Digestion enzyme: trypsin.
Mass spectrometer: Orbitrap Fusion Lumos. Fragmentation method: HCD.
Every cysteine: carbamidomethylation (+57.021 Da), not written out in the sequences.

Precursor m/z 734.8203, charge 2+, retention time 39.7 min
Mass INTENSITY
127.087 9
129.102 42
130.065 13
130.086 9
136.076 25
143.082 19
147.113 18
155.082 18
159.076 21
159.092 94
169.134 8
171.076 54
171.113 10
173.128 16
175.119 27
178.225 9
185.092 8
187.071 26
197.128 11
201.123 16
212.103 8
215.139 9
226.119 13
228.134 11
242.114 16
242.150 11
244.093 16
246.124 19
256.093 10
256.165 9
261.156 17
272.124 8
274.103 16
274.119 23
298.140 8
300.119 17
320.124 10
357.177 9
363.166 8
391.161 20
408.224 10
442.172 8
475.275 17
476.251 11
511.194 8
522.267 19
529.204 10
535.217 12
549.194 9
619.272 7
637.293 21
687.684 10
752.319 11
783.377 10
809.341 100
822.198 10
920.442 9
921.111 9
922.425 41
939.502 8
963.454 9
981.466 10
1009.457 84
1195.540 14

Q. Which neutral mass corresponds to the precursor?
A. Take the m/z, subtract 1.00728, multiply what remains by 2, and you get 1467.626 Da.

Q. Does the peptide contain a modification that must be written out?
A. No, none.

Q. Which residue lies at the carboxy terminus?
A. Lysine, written K.

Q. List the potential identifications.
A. DASWSIGDDNFNK 99%

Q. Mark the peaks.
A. 809.341 (y7); 159.092 (immonium W); 1009.457 (y9); 129.102 (y1-H2O); 922.425 (y8); 187.071 (b2); 274.119 (int(SW)); 637.293 (y5); 159.076 (a2); 522.267 (y4); 246.124 (int(SW-CO)); 147.113 (y1); 261.156 (y2); 173.128 (int(SI-CO)); 274.103 (b3); 201.123 (int(SI)); 1195.540 (y10); 752.319 (y6); 171.113 (int(IG)); 529.204 (b5-H2O); 408.224 (y3); 256.093 (b3-H2O); 130.086 (y1-NH3); 442.172 (b4-H2O)

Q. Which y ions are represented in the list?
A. y1, y2, y3, y4, y5, y6, y7, y8, y9 and y10.

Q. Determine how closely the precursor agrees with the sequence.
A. Since the calculated m/z is 734.8206, the error works out to -0.4 ppm.

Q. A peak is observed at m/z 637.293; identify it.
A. m/z 637.293 = y5; the last 5 residues (DNFNK), charge 1+.

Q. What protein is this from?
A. Collagen alpha-1(XII) chain (COL12A1, Q99715), residues 2329 to 2341.